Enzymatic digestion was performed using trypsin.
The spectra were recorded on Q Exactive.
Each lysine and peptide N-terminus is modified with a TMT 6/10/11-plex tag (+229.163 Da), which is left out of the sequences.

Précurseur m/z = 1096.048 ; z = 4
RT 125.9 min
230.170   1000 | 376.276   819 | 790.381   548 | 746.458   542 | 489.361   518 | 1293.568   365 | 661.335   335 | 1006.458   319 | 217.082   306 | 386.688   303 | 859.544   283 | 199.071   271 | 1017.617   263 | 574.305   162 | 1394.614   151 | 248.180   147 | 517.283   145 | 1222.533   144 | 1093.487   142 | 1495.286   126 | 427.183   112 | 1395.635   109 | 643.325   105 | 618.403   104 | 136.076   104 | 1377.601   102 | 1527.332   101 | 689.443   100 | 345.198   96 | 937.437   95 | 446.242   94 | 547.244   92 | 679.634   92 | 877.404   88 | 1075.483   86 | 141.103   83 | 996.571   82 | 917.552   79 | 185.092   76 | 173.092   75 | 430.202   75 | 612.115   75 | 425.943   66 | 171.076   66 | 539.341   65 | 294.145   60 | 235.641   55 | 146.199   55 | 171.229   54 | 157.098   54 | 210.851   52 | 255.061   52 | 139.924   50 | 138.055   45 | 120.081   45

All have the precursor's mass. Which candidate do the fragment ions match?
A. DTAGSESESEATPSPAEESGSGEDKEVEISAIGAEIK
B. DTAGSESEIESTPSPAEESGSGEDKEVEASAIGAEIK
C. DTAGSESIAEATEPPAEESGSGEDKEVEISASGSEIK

DTAGSESESEATPSPAEESGSGEDKEVEISAIGAEIK, choice A. Matches among the b and y ions: 19 for A, 15 for B and 10 for C.

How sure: confident
Matched peaks: {"int PS-CO": 157.098, "int TA": 173.092, "int PS": 185.092, "int SE-H2O": 199.071, "int SE": 217.082, "tag ion": 230.170, "b1": 345.198, "y1": 376.276, "int PAEE": 427.183, "b2": 446.242, "y2": 489.361, "b3": 517.283, "b4": 574.305, "y3": 618.403, "b5-H2O": 643.325, "b5": 661.335, "y4": 689.443, "y5": 746.458, "b6": 790.381, "y6": 859.544, "b7": 877.404, "b8": 1006.458, "y8": 1017.617, "b9-H2O": 1075.483, "b9": 1093.487, "b10": 1222.533, "b11": 1293.568, "b12": 1394.614}